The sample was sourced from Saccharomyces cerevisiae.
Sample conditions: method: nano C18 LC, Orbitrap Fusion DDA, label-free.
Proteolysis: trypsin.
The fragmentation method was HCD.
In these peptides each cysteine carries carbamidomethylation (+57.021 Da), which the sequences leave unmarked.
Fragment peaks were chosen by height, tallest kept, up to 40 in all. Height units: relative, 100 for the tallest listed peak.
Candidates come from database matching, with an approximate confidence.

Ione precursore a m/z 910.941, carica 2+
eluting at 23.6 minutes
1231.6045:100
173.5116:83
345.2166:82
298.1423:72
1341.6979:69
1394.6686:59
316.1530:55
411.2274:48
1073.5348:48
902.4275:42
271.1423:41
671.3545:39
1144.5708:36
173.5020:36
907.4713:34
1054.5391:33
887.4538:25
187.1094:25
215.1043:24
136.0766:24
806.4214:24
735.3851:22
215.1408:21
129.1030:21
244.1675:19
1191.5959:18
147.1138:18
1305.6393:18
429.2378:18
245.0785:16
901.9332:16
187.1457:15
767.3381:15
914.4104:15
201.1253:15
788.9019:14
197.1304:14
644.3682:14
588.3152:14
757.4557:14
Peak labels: 588.3152 y5, 735.3851 y6, 806.4214 y7, 907.4713 y8, 1054.5391 y9, 1191.5959 y10, 1305.6393 y11, 788.9019 y14++, 245.0785 b2, 767.3381 b7, 914.4104 b8, 901.9332 p-H2O++, 902.4275 p-NH3++
Candidate peptides:
* DETGLNHFTAFIENGR, almost certain, 99%
Formula: C79H117N23O27
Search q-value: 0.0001
Protein: Sulfite reductase [NADPH] subunit beta (MET5, P47169)